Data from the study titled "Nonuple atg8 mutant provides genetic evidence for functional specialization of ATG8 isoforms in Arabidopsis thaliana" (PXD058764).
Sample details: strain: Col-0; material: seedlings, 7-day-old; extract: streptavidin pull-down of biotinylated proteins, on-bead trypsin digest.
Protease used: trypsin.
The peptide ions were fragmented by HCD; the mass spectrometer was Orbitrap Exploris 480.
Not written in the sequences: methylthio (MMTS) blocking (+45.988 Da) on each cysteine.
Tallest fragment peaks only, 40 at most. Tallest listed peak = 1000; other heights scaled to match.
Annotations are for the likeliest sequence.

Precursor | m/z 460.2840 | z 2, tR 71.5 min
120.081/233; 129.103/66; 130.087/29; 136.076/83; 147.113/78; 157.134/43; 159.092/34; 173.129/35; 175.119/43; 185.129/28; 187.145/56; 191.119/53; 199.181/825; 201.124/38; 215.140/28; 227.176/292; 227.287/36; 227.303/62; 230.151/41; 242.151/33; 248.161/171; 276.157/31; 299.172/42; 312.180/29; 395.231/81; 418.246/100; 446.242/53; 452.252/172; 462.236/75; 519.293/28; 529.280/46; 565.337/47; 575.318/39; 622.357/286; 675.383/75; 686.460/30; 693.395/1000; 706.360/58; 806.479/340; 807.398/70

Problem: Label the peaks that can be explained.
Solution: y1+ = 147.113, y2+ = 248.161, y3+ = 395.231, y4+ = 452.252, y5+ = 565.337, y6+ = 622.357, y7+ = 693.395, y8+ = 806.479, b2+ = 227.176, y1-H2O+ = 129.103, y1-NH3+ = 130.087, y2-H2O+ = 230.151, y7-H2O+ = 675.383, a2+ = 199.181, internal-LA-CO = 157.134, internal-LA = 185.129, internal-LAG = 242.151, internal-AGLG = 299.172, imm F = 120.081

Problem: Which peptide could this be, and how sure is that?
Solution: ILAGLGFTK [very strong]